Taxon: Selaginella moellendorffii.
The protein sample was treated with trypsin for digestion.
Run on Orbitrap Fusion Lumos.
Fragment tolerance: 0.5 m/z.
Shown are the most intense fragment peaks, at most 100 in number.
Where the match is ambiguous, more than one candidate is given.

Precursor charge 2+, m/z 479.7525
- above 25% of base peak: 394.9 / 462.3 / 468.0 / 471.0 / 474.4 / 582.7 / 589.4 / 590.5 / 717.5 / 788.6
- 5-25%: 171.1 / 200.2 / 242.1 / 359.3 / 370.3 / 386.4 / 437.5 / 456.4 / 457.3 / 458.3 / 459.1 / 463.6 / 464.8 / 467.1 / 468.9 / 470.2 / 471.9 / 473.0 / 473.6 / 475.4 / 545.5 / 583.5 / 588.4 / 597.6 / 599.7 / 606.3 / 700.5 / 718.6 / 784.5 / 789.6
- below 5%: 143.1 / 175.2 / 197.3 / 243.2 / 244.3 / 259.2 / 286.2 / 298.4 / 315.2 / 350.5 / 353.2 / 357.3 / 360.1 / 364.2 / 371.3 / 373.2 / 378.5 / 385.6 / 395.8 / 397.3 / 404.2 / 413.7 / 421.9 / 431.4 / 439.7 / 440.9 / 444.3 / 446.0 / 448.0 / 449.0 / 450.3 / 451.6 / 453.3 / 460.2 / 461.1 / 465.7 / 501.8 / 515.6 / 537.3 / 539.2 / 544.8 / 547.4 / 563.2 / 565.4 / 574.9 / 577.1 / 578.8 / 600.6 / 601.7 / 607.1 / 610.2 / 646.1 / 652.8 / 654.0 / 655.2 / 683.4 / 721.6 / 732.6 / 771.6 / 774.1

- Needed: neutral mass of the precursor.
  957.490 Da; that is (m/z − 1.00728) times 2.

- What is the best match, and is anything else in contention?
  * GLAQDPTTR | secure

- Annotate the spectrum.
  m/z 171.1: b_2
m/z 175.2: y_1
m/z 242.1: b_3
m/z 359.3: y_3-H2O or y_6 2+
m/z 370.3: b_4
m/z 371.3: b_4 M+1
m/z 394.9: y_7 2+
m/z 471.0: precursor-H2O 2+
m/z 474.4: y_4
m/z 475.4: y_4 M+1
m/z 589.4: y_5
m/z 590.5: y_5 M+1
m/z 683.4: b_7
m/z 717.5: y_6
m/z 718.6: y_6 M+1
m/z 784.5: b_8
m/z 788.6: y_7
m/z 789.6: y_7 M+1